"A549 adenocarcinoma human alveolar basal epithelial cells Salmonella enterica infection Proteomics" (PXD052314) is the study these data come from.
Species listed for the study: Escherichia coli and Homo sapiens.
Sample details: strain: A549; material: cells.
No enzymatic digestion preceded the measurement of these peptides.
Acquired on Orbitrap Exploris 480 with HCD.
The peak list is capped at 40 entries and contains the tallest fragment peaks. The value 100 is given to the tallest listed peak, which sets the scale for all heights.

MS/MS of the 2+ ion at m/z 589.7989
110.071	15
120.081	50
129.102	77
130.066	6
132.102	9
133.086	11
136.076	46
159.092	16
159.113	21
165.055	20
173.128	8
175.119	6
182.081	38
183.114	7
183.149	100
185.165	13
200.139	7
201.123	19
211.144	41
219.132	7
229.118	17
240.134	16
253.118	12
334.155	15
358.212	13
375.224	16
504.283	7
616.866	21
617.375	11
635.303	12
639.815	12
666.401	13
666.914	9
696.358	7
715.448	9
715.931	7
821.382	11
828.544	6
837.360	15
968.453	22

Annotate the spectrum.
[(120.081, "immonium F"), (132.102, "y(1)"), (159.092, "immonium W"), (183.149, "a(2)"), (211.144, "b(2)"), (229.118, "y(2)-H2O"), (358.212, "b(3)"), (375.224, "y(3)"), (635.303, "y(5)"), (821.382, "y(6)"), (968.453, "y(7)")]

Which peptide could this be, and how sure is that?
PIFWMEKDI, probability 99%

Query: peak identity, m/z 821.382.
m/z 821.382 is y(6): the last 6 residues (WMEKDI), charge 1+.

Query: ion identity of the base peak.
Ion a(2) is the peak at m/z 183.149: the first 2 residues (PI), charge 1+, minus CO.

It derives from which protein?
N-alpha-acetyltransferase 80 (NAA80, Q93015, Homo sapiens), residues 278 to 286.

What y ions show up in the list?
y1, y3, y5, y6 and y7.